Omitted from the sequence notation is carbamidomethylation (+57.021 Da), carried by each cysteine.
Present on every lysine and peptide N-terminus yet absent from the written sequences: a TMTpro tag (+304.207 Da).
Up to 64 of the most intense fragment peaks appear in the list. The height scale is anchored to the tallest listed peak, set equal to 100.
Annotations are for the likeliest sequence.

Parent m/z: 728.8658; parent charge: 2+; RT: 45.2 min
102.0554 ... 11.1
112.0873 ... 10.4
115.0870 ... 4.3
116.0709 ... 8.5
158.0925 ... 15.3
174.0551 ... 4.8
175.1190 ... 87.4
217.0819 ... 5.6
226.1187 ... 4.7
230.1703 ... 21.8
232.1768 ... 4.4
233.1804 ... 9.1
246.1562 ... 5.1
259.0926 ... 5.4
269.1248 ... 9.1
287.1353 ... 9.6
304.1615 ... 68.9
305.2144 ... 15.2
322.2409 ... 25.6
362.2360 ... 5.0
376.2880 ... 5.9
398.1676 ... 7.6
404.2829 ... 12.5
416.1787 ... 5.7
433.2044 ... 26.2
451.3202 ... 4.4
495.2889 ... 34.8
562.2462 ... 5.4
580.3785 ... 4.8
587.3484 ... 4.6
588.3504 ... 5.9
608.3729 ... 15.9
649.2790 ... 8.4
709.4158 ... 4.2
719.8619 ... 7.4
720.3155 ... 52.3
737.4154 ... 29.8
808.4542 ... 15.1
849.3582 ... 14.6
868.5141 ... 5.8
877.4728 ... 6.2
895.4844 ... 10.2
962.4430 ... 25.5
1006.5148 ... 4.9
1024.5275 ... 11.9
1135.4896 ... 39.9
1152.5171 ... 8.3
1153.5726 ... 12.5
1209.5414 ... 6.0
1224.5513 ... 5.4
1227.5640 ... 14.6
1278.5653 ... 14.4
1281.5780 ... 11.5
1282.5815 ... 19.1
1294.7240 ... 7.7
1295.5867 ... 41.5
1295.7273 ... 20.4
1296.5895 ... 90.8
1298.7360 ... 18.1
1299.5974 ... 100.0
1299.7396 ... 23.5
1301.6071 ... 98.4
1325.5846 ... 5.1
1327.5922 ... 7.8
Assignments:
- y1, 175.1190
- y2, 304.1615
- y6, 720.3155
- b1, 495.2889
- b3, 737.4154
- y3, 433.2044
- y8, 962.4430
- b2, 608.3729
- y1-NH3, 158.0925
- intact tag, 305.2144
- b4, 808.4542
- y7, 849.3582
- b7, 1153.5726
- b6, 1024.5275
- imm. E, 102.0554
- imm. R-NH3, 112.0873
- b5, 895.4844
- y2-NH3, 287.1353
- y5, 649.2790
- precursor-H2O 2+, 719.8619
- b5-H2O, 877.4728
- y3-NH3, 416.1787
- y4, 562.2462
- b6-H2O, 1006.5148
- a2, 580.3785
- a3, 709.4158
First choice: W(kyn)LEASEEER (probable)
Modifications: oxidation to kynurenine on W1
Monoisotopic mass: 1455.7166 Da
Backbone bonds with an ion: 8 of 8
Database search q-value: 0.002
Source protein: Ribosome biogenesis protein BOP1 (BOP1, Q14137)
Species: Homo sapiens
Measured neutral mass: 1455.717 Da
Stretches of unproven order: none

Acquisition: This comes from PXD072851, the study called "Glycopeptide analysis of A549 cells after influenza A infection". Sample details: organism: Homo sapiens; influenza A virus; strain: A549; material: cells; fraction: F14. The proteins were cleaved with trypsin. The spectra were recorded with HCD fragmentation.